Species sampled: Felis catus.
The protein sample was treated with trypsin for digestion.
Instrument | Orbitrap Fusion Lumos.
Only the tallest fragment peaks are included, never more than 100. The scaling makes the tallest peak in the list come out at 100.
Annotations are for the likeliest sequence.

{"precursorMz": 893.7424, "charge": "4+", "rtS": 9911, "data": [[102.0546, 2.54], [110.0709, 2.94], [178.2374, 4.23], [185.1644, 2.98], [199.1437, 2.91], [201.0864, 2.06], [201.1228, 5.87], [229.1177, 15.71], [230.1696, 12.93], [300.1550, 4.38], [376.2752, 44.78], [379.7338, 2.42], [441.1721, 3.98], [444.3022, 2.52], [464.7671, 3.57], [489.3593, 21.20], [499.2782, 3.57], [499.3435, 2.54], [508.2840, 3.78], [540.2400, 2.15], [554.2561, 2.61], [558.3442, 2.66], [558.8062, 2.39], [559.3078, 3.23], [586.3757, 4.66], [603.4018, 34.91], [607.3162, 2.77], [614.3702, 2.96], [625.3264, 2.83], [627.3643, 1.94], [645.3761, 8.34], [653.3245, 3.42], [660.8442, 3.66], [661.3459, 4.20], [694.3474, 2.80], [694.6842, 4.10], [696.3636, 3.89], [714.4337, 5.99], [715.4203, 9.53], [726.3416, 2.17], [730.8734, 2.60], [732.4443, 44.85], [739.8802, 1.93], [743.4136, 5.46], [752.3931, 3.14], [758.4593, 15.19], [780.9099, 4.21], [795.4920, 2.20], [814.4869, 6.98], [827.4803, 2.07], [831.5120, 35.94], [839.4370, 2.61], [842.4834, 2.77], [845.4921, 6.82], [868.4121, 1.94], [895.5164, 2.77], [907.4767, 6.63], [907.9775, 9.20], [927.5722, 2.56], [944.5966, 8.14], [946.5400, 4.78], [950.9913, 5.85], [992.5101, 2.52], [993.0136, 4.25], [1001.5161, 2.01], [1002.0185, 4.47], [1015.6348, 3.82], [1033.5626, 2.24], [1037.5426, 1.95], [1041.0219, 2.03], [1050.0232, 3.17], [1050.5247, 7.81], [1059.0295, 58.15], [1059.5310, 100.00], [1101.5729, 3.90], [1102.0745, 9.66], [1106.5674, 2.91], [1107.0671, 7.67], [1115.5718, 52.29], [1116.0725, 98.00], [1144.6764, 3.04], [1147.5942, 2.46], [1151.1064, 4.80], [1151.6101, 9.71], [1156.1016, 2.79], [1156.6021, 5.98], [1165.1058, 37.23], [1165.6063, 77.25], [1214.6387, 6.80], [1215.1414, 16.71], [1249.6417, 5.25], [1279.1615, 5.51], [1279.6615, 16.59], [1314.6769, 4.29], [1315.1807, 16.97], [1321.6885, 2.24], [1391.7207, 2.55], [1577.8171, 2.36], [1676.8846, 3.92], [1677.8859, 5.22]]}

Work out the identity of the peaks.
* 376.28 = y1
* 489.36 = y2
* 603.40 = y3
* 732.44 = y4
* 831.51 = y5
* 944.60 = y6
* 1015.63 = y7
* 1144.68 = y8
* 444.30 = b2
* 558.34 = b3
* 645.38 = b4
* 758.46 = b5
* 845.49 = b6
* 946.54 = b7
* 1033.56 = b8
* 1249.64 = b10
* 1391.72 = b12
* 1577.82 = b14
* 1676.88 = b15
* 907.48 = b16++
* 950.99 = b17++
* 1001.52 = b18++
* 1059.03 = b19++
* 1115.57 = b20++
* 1165.11 = b21++
* 1214.64 = b22++
* 1279.16 = b23++
* 1314.68 = b24++
* 586.38 = y3-NH3
* 714.43 = y4-H2O
* 715.42 = y4-NH3
* 814.49 = y5-NH3
* 927.57 = y6-NH3
* 627.36 = b4-H2O
* 827.48 = b6-H2O
* 992.51 = b18-H2O++
* 1050.02 = b19-H2O++
* 1050.52 = b19-NH3++
* 1106.57 = b20-H2O++
* 1107.07 = b20-NH3++
* 1156.10 = b21-H2O++
* 1156.60 = b21-NH3++
* 199.14 = internal VV
* 201.09 = internal EA
* 201.12 = internal SI
* 229.12 = internal DL
* 300.16 = internal VEA
* 441.17 = internal HSTD
* 102.05 = immonium E
* 110.07 = immonium H
* 230.17 = tag ion
* 907.98 = b16++ M+1
* 993.01 = b18-H2O++ M+1
* 1002.02 = b18++ M+1
* 1059.53 = b19++ M+1
* 1116.07 = b20++ M+1
* 1165.61 = b21++ M+1
* 1215.14 = b22++ M+1
* 1677.89 = b15 M+1

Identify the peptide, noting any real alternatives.
#1 [TMT6plex]-TLNSISTSTDAASVVHSTDLVVEAIVENLK[TMT6plex] | secure, 99%

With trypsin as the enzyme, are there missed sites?
No, none.

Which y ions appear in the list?
y1, y2, y3, y4, y5, y6, y7 and y8.

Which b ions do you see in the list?
b2, b3, b4, b5, b6, b7, b8, b10, b12, b14, b15, b16, b17, b18, b19, b20, b21, b22, b23 and b24.